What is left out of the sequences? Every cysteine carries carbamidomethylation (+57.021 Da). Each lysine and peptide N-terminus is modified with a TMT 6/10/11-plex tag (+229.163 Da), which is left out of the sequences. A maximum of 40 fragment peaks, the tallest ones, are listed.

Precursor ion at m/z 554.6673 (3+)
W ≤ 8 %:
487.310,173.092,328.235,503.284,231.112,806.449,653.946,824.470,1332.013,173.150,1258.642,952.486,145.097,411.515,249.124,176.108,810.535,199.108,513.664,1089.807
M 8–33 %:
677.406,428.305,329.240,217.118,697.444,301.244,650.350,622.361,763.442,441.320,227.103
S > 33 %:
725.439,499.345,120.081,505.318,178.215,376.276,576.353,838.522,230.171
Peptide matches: {"VVAPELFTAEK": 0.99}
Elemental formula: C72[13C]8H130N14[15N]2O21; Monoisotopic mass: 1660.9806 Da; Precursor mass error: -0.3 ppm; Explained intensity: 79%; Backbone bonds with an ion: 9 of 10; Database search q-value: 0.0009; From protein: Glycogen debranching enzyme (Agl, F8VPN4); Position in protein: 1386-1396; Species: Mus musculus; Precursor neutral mass: 1660.980 Da; Peptide ends: one end was not made by the enzyme; Residues whose order the peaks leave open: P4-E5
Assigned peaks:
- 120.081: F immonium
- 145.097: internal-TA-CO
- 173.092: internal-TA
- 199.108: internal-PE-CO
- 227.103: internal-PE
- 230.171: whole tag
- 231.112: internal-FT-H2O
- 249.124: internal-FT
- 301.244: a1
- 329.240: b1
- 376.276: y1
- 428.305: b2
- 487.310: y2-H2O
- 499.345: b3
- 505.318: y2
- 576.353: y3
- 677.406: y4
- 697.444: a5
- 725.439: b5
- 824.470: y5
- 838.522: b6

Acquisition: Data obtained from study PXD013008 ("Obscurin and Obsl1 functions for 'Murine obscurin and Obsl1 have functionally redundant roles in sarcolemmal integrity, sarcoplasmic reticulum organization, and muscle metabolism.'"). Sample species: Mus musculus. Sample conditions: run type: fraction series; material: tibialis anterior muscle. Enzymatic digestion was performed using trypsin. The mass spectrometer used was LTQ Orbitrap Elite, with HCD as the fragmentation method.